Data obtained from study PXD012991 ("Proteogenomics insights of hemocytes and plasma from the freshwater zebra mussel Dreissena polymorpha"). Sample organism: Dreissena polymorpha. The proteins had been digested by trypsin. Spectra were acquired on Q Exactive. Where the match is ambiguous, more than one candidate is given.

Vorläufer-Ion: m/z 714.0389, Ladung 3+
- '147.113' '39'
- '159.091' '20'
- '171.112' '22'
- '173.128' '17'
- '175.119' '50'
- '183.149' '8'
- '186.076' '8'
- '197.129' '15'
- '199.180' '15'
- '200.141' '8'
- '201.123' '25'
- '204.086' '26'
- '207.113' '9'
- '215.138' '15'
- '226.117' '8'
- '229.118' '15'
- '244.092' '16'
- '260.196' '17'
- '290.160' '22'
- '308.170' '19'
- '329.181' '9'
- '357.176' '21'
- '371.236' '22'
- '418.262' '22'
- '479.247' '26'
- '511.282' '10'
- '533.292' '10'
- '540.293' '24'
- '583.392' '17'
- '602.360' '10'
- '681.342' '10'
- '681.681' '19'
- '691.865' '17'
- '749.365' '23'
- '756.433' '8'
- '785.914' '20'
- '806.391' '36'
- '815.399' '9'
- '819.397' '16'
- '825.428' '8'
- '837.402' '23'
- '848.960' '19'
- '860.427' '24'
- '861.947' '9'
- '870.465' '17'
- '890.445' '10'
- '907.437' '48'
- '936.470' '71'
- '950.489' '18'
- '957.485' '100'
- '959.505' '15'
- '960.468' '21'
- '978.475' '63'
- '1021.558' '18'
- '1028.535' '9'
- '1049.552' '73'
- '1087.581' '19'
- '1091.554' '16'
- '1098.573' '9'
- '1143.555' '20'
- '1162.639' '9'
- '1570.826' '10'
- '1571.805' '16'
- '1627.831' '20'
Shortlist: {"VGVFHPNGQLIATGSEDASIK": 0.99}
Mods: none | Formula: C94H150N26O31 | Precursor error: -0.5 ppm | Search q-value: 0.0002 | Protein: Cleavage stimulation factor 50 kDa subunit (DPMN_159222, A0A9D4ENV2) | Residues: 108-128 | Neutral mass: 2139.095 Da
Assignments:
- '147.113' '39' y1
- '159.091' '20' ?
- '171.112' '22' ?
- '173.128' '17' ?
- '175.119' '50' ?
- '183.149' '8' ?
- '186.076' '8' ?
- '197.129' '15' ?
- '199.180' '15' ?
- '200.141' '8' ?
- '201.123' '25' y4-NH3++
- '204.086' '26' ?
- '207.113' '9' ?
- '215.138' '15' ?
- '226.117' '8' ?
- '229.118' '15' ?
- '244.092' '16' ?
- '260.196' '17' y2
- '290.160' '22' ?
- '308.170' '19' ?
- '329.181' '9' ?
- '357.176' '21' ?
- '371.236' '22' ?
- '418.262' '22' y4
- '479.247' '26' ?
- '511.282' '10' ?
- '533.292' '10' y5
- '540.293' '24' b5
- '583.392' '17' ?
- '602.360' '10' ?
- '681.342' '10' ?
- '681.681' '19' ?
- '691.865' '17' ?
- '749.365' '23' y7
- '756.433' '8' ?
- '785.914' '20' ?
- '806.391' '36' y8
- '815.399' '9' ?
- '819.397' '16' ?
- '825.428' '8' ?
- '837.402' '23' ?
- '848.960' '19' ?
- '860.427' '24' ?
- '861.947' '9' ?
- '870.465' '17' ?
- '890.445' '10' ?
- '907.437' '48' y9
- '936.470' '71' b9
- '950.489' '18' ?
- '957.485' '100' ?
- '959.505' '15' ?
- '960.468' '21' y10-H2O
- '978.475' '63' y10
- '1021.558' '18' a10
- '1028.535' '9' ?
- '1049.552' '73' b10
- '1087.581' '19' ?
- '1091.554' '16' y11
- '1098.573' '9' ?
- '1143.555' '20' ?
- '1162.639' '9' b11
- '1570.826' '10' ?
- '1571.805' '16' ?
- '1627.831' '20' ?